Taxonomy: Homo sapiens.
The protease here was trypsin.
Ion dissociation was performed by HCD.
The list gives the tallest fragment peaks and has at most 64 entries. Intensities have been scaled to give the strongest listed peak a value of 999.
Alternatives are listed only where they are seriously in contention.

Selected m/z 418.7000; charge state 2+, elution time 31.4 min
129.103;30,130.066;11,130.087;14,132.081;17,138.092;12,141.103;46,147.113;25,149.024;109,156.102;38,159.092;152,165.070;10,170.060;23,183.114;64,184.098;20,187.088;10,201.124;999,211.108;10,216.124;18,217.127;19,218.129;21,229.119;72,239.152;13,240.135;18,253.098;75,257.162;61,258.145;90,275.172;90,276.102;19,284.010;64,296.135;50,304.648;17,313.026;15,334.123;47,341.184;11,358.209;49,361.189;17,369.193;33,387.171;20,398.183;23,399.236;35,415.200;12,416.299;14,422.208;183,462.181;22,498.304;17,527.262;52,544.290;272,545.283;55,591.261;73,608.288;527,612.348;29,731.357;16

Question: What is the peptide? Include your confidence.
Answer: DLWM(+15.99)QK
Probability: 90%

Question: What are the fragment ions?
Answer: 147.113 y(1), 275.172 y(2), 422.208 y(3), 608.288 y(4), 304.648 y(4)++, 361.189 y(5)++, 229.119 b(2), 415.200 b(3), 129.103 y(1)-H2O, 130.087 y(1)-NH3, 257.162 y(2)-H2O, 258.145 y(2)-NH3, 358.209 y(3)-CH4SO, 544.290 y(4)-CH4SO, 591.261 y(4)-NH3, 296.135 y(4)-NH3++, 211.108 b(2)-H2O, 201.124 a(2), 276.102 internal M(+15.99)Q, 334.123 internal WM(+15.99), 462.181 internal WM(+15.99)Q, 159.092 W immonium

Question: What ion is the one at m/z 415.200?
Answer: Ion b(3) is the peak at m/z 415.200: the first 3 residues (DLW), charge 1+.